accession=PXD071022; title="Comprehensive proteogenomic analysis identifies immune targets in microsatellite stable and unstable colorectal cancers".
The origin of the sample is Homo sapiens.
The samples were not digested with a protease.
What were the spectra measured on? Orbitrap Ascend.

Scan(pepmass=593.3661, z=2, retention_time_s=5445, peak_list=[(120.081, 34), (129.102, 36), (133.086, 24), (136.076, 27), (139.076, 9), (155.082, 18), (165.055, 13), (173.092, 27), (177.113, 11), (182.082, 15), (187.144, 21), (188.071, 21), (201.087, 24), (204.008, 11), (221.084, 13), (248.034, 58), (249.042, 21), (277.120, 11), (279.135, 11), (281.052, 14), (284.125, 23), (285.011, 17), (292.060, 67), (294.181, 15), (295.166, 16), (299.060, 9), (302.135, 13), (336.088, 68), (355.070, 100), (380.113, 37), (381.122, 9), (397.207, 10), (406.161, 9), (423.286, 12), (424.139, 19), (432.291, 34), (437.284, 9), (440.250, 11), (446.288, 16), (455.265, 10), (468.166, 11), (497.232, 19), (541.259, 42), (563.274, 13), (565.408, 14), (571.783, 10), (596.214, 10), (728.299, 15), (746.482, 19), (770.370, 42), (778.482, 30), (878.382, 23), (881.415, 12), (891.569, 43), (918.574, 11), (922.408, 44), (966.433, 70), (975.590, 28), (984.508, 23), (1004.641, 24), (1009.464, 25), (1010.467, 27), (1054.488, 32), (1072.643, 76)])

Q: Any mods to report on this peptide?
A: None to report.

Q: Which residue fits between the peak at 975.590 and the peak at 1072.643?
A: Gap of 97.053 observed, consistent with residue mass 97.053 for proline (P).

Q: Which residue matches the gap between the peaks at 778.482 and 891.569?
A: Gap 113.087: leucine or isoleucine (L/I), residue mass 113.084.

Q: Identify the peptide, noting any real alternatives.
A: LPGTAPKLLIY
Probability: 99%
Competing matches: none

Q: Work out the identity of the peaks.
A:
- 136.076: immonium Y
- 182.082: y1
- 295.166: y2
- 437.284: b9-18(2+)
- 440.250: b5
- 446.288: b9(2+)
- 565.408: internal-PKLLI
- 746.482: y6
- 778.482: b8
- 891.569: b9
- 918.574: y8
- 975.590: y9
- 1072.643: y10

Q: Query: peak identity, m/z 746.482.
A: The peak at m/z 746.482 is the ion y6, which here means the last 6 residues (PKLLIY), charge 1+.

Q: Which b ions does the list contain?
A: b5, b8 and b9.